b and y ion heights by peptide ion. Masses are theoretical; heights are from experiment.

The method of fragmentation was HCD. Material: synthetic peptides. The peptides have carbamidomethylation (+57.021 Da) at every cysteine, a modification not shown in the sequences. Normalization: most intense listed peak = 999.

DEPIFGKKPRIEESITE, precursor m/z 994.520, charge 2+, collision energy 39
{245.077, 999} <b(2)>
{342.130, 712} <b(3)>
{1073.547, 604} <y(9)>
{249.108, 440} <y(2)>
{1386.759, 357} <y(12)>
{1201.642, 243} <y(10)>
{148.060, 215} <y(1)>
{1533.827, 150} <y(13)>
{1329.737, 95} <y(11)>
{455.214, 83} <b(4)>
{976.495, 65} <y(8)>

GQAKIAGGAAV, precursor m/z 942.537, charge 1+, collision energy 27
{498.303, 999} <b(5)>
{569.341, 722} <b(6)>
{754.421, 575} <b(9)>
{825.458, 543} <b(10)>
{257.124, 253} <b(3)>
{626.362, 199} <b(7)>
{385.219, 172} <b(4)>
{757.457, 156} <y(9)>
{683.383, 149} <b(8)>
{686.420, 110} <y(8)>
{186.087, 85} <b(2)>
{558.325, 84} <y(7)>

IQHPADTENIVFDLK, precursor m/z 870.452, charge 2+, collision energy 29
{1361.695, 999} <y(12)>
{379.209, 984} <b(3)>
{749.880, 800} <y(13)++>
{260.197, 256} <y(2)>
{681.351, 241} <y(12)++>
{522.292, 138} <y(4)>
{1264.642, 135} <y(11)>
{147.113, 97} <y(1)>
{1193.605, 96} <y(10)>
{621.361, 85} <y(5)>
{1480.707, 47} <b(13)>
{1078.578, 46} <y(9)>
{1119.543, 46} <b(10)>
{662.326, 45} <b(6)>
{242.150, 45} <b(2)>
{1498.754, 44} <y(13)>
{375.224, 43} <y(3)>
{848.488, 42} <y(7)>
{1218.611, 39} <b(11)>

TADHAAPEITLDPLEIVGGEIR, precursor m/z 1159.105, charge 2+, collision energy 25
{567.252, 999} <b(6)>
{1750.958, 491} <y(16)>
{1082.620, 453} <y(10)>
{1235.590, 328} <b(12)>
{496.215, 314} <b(5)>
{1821.996, 147} <y(17)>
{1411.779, 129} <y(13)>
{906.432, 121} <b(9)>
{1015.549, 92} <y(19)++>
{425.178, 90} <b(4)>
{1197.647, 85} <y(11)>
{793.348, 67} <b(8)>
{1310.731, 62} <y(12)>
{531.289, 56} <y(5)>
{1120.563, 52} <b(11)>
{630.357, 46} <y(6)>
{288.203, 44} <y(2)>
{1073.063, 42} <y(20)++>
{175.119, 40} <y(1)>
{1524.863, 39} <y(14)>
{1893.033, 34} <y(18)>
{743.441, 31} <y(7)>
{1007.479, 22} <b(10)>
{1786.922, 19} <b(17)>
{872.484, 18} <y(8)>
{474.267, 17} <y(4)>
{1574.770, 16} <b(15)>
{911.501, 14} <y(17)++>
{1445.727, 13} <b(14)>

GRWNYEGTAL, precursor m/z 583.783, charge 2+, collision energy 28
{964.427, 999} <b(8)>
{1035.464, 881} <b(9)>
{203.139, 846} <y(2)>
{132.102, 828} <y(1)>
{806.358, 674} <b(6)>
{863.379, 453} <b(7)>
{677.315, 363} <b(5)>
{514.252, 192} <b(4)>
{482.717, 155} <b(8)++>
{403.683, 95} <b(6)++>
{304.187, 89} <y(3)>
{214.130, 87} <b(2)>
{518.236, 55} <b(9)++>

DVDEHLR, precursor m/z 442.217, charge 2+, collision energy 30
{669.331, 999} <y(5)>
{554.305, 248} <y(4)>
{335.169, 239} <y(5)++>
{425.262, 227} <y(3)>
{215.103, 176} <b(2)>
{175.119, 128} <y(1)>
{384.704, 111} <y(6)++>
{288.203, 111} <y(2)>
{330.130, 56} <b(3)>
{277.656, 39} <y(4)++>
{596.231, 22} <b(5)>
{768.400, 9} <y(6)>
{709.315, 5} <b(6)>

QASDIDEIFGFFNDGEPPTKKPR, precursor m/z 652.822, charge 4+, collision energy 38
{412.261, 999} <y(7)++>
{823.515, 981} <y(7)>
{619.828, 236} <y(11)++>
{693.362, 234} <y(12)++>
{272.172, 226} <y(2)>
{726.462, 220} <y(6)>
{795.407, 214} <y(14)++>
{505.293, 177} <y(9)++>
{759.316, 177} <b(7)>
{562.807, 159} <y(10)++>
{868.941, 146} <y(15)++>
{400.267, 137} <y(3)>
{1009.579, 131} <y(9)>
{363.735, 118} <y(6)++>
{175.119, 115} <y(1)>
{402.162, 106} <b(4)>
{1124.606, 78} <y(10)>
{1238.649, 74} <y(11)>
{630.273, 72} <b(6)>
{872.400, 70} <b(8)>
{515.246, 65} <b(5)>
{200.103, 62} <b(2)>
{528.362, 54} <y(4)>
{766.896, 47} <y(13)++>
{629.409, 43} <y(5)>
{315.208, 42} <y(5)++>
{952.557, 32} <y(8)>
{287.135, 31} <b(3)>

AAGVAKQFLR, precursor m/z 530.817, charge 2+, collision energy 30
{459.780, 999} <y(8)++>
{762.462, 856} <y(6)>
{495.298, 511} <y(9)++>
{691.425, 398} <y(5)>
{563.330, 323} <y(4)>
{200.103, 286} <b(3)>
{299.171, 273} <b(4)>
{175.119, 264} <y(1)>
{918.552, 213} <y(8)>
{431.269, 169} <y(7)++>
{381.735, 164} <y(6)++>
{143.081, 150} <b(2)>
{435.271, 102} <y(3)>
{370.208, 98} <b(5)>
{346.216, 65} <y(5)++>
{626.362, 60} <b(7)>
{288.203, 48} <y(2)>
{861.531, 47} <y(7)>
{886.515, 40} <b(9)>
{773.430, 39} <b(8)>
{498.303, 28} <b(6)>

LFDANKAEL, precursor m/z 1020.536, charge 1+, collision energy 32
{760.399, 999} <b(7)>
{376.187, 697} <b(3)>
{889.441, 687} <b(8)>
{460.277, 423} <y(4)>
{561.267, 310} <b(5)>
{689.362, 247} <b(6)>
{447.224, 242} <b(4)>
{261.160, 147} <b(2)>